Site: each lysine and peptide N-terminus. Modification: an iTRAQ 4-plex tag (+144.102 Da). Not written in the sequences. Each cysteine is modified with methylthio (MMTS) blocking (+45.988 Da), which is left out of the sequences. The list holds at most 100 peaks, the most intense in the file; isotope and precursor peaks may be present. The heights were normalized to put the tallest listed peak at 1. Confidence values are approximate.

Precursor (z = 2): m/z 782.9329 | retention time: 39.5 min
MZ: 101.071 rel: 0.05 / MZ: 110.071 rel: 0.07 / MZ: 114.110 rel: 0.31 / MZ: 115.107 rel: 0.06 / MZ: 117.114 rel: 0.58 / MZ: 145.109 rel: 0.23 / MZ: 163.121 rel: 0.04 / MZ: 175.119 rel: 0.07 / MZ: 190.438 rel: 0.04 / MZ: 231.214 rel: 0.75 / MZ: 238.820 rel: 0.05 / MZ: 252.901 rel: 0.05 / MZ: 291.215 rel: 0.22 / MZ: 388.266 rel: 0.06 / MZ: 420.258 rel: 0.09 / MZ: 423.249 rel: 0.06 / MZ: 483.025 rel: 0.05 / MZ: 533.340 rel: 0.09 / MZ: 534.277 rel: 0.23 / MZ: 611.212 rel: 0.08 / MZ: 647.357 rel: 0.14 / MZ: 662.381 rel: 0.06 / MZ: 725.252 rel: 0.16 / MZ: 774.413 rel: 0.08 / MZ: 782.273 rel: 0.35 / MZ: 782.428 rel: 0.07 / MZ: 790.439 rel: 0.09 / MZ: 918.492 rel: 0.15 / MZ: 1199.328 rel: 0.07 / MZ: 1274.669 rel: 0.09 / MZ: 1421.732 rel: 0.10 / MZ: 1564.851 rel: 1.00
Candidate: FNQIQQELEK
Conf.: 99%
Alternative assignments: nothing close
PTMs: only the fixed ones
Monoisotopic mass: 1563.8500 Da
Error: +0.8 ppm
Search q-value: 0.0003
Observed mass: 1563.851 Da
Residues the ladder does not order: F1-Q3
Labelled peaks: 101.07 (imm. Q), 114.11 (reporter ion), 115.11 (reporter ion), 117.11 (reporter ion), 145.11 (cleaved tag), 291.22 (y1), 420.26 (y2), 533.34 (y3), 534.28 (b3), 647.36 (b4), 662.38 (y4), 774.41 (precursor-NH3 2+), 790.44 (y5), 918.49 (y6), 1274.67 (b9), 1564.85 (precursor)

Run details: The study covers Triticum aestivum and Triticum turgidum subsp. durum. Amylase/trypsin inhibitors (ATIs) were silenced in common wheat (Bobwhite, by RNAi) and durum wheat (Svevo, by CRISPR-Cas9 editing), and controls and silenced lines were compared by several LC-MS/MS quantitation approaches. In this iTRAQ dataset each durum or common wheat repetition combined the control cultivar (two channels) and one silenced line (two channels) in a 4-plex, fractionated into 12 high-pH fractions. Sample conditions: material: wholemeal flour (grain); extract: total extractable protein (50% 1-propanol, Tris-HCl, DTT), tryptic peptides; itraq mix: control cultivar (114, 116) and ATI-silenced line (115, 117). Proteolytic enzyme: trypsin. MS used: Q Exactive HF.